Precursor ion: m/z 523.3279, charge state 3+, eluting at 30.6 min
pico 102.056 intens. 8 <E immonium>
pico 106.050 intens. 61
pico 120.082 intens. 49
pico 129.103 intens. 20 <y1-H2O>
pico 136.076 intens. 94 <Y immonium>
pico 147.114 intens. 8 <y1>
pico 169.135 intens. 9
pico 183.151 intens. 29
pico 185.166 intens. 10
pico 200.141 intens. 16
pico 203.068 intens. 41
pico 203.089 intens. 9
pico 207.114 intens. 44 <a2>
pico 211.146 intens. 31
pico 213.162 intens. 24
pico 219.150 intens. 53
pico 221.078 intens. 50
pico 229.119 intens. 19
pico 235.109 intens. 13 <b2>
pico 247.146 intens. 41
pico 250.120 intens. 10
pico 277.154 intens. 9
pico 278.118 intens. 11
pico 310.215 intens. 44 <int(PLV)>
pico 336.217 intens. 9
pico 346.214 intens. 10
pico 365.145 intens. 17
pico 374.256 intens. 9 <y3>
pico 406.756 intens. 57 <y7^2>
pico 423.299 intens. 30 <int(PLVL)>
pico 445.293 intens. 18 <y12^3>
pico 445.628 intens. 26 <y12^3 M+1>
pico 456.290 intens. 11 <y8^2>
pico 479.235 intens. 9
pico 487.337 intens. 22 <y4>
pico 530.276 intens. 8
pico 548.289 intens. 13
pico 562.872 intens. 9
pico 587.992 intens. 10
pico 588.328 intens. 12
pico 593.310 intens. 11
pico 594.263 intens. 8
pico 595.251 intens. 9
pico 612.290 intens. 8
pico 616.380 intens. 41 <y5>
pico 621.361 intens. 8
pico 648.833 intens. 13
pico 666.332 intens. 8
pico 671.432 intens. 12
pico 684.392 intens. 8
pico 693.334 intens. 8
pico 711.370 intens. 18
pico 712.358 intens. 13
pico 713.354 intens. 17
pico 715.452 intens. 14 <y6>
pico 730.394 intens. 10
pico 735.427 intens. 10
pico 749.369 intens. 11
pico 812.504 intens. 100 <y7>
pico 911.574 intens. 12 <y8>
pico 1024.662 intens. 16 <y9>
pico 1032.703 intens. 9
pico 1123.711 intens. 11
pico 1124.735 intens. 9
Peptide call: YAPLVLVPVEIARK (high, 99%)
Molecular formula: C75H126N18O18 | Calculated mass: 1566.9497 Da | Share of listed intensity explained: 43% | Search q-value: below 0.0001 | Protein match: DNA helicase-like protein (DEACI_0032, A0A8S0WR66) | Location: 519-532 | Protein's organism: Acididesulfobacillus acetoxydans | Precursor neutral mass: 1566.962 Da | Order taken from the database: Y1-A2, P3-V5, A12-R13

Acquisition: Taxonomy: Acididesulfobacillus acetoxydans. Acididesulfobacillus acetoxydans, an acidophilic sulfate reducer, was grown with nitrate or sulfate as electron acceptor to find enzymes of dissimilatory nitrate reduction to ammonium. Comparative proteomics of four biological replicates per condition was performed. Digestion was done with trypsin. Setup: Orbitrap Exploris 480, HCD.